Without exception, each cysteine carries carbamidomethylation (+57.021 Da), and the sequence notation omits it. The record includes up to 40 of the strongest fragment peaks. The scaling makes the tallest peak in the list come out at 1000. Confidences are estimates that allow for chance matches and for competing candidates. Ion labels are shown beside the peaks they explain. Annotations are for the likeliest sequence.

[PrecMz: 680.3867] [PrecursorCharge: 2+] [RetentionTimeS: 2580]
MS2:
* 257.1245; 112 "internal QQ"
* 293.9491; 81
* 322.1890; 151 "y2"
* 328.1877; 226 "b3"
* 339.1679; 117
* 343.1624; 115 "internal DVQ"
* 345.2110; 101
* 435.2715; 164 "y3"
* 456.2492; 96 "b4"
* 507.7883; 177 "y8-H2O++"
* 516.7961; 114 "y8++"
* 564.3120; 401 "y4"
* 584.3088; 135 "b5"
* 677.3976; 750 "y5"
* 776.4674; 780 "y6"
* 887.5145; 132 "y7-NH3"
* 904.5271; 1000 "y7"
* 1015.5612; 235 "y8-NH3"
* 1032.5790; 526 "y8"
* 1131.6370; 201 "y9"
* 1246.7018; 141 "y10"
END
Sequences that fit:
- LDVQQVLELFR (prob. 99%)
Mods: none
Precursor mass error: +2.2 ppm
Share of listed intensity explained: 95%
Bonds covered: 9 of 10
From protein: DNA-binding response regulator (MXAN_1093, Q1DDC0)
Organism: Myxococcus xanthus
Neutral mass: 1358.759 Da
Order not shown by the fragments: F10-R11

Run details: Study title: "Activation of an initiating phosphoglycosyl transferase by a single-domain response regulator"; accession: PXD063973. Sample species: Myxococcus xanthus DK 1622. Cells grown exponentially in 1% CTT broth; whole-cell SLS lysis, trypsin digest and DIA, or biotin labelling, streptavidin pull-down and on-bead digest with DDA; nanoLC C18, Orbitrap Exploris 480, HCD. Sample details: strain: DK1622 background; material: cells. Proteolytic enzyme: trypsin. Acquisition details: instrument Orbitrap Exploris 480, fragmentation HCD.